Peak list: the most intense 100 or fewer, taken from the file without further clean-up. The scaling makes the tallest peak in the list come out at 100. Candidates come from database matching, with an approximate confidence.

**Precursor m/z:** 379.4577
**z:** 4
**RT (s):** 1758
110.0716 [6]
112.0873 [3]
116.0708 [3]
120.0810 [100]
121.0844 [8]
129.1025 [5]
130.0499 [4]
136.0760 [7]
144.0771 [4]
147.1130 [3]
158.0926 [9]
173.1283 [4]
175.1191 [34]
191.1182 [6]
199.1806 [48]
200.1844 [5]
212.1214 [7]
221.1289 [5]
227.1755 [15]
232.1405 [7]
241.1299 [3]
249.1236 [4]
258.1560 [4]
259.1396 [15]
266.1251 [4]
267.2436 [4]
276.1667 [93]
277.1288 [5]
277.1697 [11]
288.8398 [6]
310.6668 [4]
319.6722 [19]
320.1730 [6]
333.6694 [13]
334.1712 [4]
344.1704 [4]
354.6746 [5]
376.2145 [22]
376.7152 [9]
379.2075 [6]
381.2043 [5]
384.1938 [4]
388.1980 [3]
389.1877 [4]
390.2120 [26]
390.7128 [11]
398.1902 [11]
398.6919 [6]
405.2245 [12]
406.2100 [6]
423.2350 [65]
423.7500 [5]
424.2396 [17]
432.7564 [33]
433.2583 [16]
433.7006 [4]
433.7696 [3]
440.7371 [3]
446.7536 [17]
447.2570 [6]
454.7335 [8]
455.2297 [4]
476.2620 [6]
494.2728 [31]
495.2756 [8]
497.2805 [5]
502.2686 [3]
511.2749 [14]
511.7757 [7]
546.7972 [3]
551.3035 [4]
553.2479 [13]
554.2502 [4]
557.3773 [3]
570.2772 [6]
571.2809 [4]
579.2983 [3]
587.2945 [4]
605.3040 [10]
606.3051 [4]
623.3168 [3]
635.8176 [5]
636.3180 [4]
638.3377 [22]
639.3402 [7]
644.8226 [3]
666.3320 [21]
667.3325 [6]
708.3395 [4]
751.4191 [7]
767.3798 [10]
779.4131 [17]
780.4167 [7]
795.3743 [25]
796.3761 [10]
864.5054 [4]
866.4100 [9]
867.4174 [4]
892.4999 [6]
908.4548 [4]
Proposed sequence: LLSHRDGLEAFTR (prob. 99%)
Mods: none
Monoisotopic mass: 1513.8001 Da
Precursor mass error: +1.0 ppm
Explained intensity: 61%
Neutral mass: 1513.802 Da
Stretches of unproven order: S3-R5, D6-G7
Peak labels: 110.0716 is imm H, 112.0873 is imm R-NH3, 120.0810 is imm F, 121.0844 is imm F iso1, 158.0926 is y1-NH3, 175.1191 is y1, 199.1806 is a2, 200.1844 is a2 iso1, 212.1214 is y3^2+, 221.1289 is int(FT-CO), 227.1755 is b2, 249.1236 is int(FT), 258.1560 is y2-H2O, 259.1396 is y2-NH3, 276.1667 is y2, 277.1697 is y2 iso1, 381.2043 is b7-H2O^2+, 390.2120 is b7^2+, 390.7128 is b7^2+ iso1, 405.2245 is y3-H2O, 406.2100 is y3-NH3, 423.2350 is y3, 424.2396 is y3 iso1, 446.7536 is b8^2+, 447.2570 is b8^2+ iso1, 476.2620 is y4-H2O, 494.2728 is y4, 495.2756 is y4 iso1, 502.2686 is b9-H2O^2+, 511.2749 is b9^2+, 511.7757 is b9^2+ iso1, 546.7972 is b10^2+, 605.3040 is y5-H2O, 606.3051 is y5-H2O iso1, 623.3168 is y5, 635.8176 is y11-H2O^2+, 636.3180 is y11-H2O^2+ iso1, 644.8226 is y11^2+, 751.4191 is a7, 779.4131 is b7, 780.4167 is b7 iso1, 864.5054 is a8, 892.4999 is b8, 908.4548 is y8

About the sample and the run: Experimental condition: run type: standard. The data were collected using HCD fragmentation. Material: synthetic peptides.